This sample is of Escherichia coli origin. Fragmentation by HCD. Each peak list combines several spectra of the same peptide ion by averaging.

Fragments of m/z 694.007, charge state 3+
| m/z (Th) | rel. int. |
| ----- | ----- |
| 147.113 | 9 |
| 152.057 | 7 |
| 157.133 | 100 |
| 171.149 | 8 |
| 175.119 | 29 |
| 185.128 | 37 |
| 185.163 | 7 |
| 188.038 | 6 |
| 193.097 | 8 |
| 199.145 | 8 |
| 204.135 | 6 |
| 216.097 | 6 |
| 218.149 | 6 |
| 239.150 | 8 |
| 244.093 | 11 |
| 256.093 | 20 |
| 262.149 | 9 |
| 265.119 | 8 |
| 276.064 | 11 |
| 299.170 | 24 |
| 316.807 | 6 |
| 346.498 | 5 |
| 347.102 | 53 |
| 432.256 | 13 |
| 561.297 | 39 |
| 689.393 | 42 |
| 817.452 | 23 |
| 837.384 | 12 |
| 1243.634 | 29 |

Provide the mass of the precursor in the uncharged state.
The expression (m/z − 1.00728) × 3 evaluates to 2078.999 Da.

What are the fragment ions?
a2	157.133
y1	175.119
b2	185.128
int(NE-CO)	216.097
int(NE)	244.093
y2	262.149
b3	299.170
y4	432.256
y5	561.297
y6	689.393
y7	817.452
b8	837.384
y11	1243.634

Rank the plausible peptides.
ALNEGSHQPDDVQKEAVSR (confident)

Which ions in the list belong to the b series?
b2, b3 and b8.

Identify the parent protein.
Cell division protein ZapE (zapE, P64612), residues 13 to 31.

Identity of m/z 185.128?
Ion b2 is the peak at m/z 185.128: the first 2 residues (AL), charge 1+.